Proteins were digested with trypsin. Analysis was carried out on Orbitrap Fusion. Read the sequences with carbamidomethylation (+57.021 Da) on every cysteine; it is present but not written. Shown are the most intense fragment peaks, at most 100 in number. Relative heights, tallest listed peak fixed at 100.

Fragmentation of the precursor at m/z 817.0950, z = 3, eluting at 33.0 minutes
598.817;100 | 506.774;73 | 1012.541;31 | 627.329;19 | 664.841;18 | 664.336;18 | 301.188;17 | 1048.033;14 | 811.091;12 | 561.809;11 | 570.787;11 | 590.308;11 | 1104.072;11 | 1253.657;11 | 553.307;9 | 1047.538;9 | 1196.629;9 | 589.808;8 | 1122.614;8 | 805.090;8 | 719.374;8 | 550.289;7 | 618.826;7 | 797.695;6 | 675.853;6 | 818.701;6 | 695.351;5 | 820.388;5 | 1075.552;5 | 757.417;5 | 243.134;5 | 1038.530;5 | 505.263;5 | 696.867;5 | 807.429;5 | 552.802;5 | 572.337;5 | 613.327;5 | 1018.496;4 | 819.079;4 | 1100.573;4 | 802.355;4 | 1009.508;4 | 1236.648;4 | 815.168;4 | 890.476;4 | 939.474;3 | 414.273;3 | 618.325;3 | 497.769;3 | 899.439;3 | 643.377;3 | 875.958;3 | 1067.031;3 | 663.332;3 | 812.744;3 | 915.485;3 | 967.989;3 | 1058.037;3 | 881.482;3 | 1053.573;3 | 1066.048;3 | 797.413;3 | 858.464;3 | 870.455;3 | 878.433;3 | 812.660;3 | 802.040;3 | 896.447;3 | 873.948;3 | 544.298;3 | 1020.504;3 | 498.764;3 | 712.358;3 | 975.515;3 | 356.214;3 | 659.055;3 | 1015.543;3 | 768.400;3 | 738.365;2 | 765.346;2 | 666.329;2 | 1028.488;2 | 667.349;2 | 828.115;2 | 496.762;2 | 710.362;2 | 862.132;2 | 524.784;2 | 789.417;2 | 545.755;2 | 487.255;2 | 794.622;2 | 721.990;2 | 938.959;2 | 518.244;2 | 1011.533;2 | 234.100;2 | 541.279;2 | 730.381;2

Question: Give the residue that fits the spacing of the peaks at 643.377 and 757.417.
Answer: A gap of 114.040 fits asparagine (N), residue mass 114.043.

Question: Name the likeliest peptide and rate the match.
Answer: ELIGSGIHTTIMPSPGTNAGTIPGK (99%)

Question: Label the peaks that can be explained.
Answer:
243.134 → b2
301.188 → y3
356.214 → b3
414.273 → y4
497.769 → y11-H2O 2+
505.263 → b10 2+
506.774 → y11 2+
541.279 → y12-H2O 2+
550.289 → y12 2+
552.802 → b11-H2O 2+
561.809 → b11 2+
572.337 → y6
589.808 → y13-H2O 2+
590.308 → y13-NH3 2+
598.817 → y13 2+
618.325 → b12-H2O 2+
627.329 → b12 2+
643.377 → y7
664.336 → y14 2+
664.841 → y14 2+ isotope
675.853 → b13 2+
710.362 → b14-H2O 2+
712.358 → y15-NH3 2+
719.374 → b14 2+
757.417 → y8
789.417 → b8-H2O
807.429 → b8
811.091 → precursor-H2O 3+
858.464 → y9
890.476 → b9-H2O
915.485 → y10
939.474 → b19 2+
967.989 → b20 2+
975.515 → y20 2+
1009.508 → b21-H2O 2+
1012.541 → y11
1018.496 → b21 2+
1038.530 → y22-H2O 2+
1047.538 → y22 2+
1048.033 → y22 2+ isotope
1066.048 → b22-H2O 2+
1104.072 → y23 2+
1122.614 → b11
1196.629 → y13
1253.657 → b12

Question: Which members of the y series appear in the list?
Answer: y3, y4, y6, y7, y8, y9, y10, y11, y12, y13, y14, y20, y22 and y23.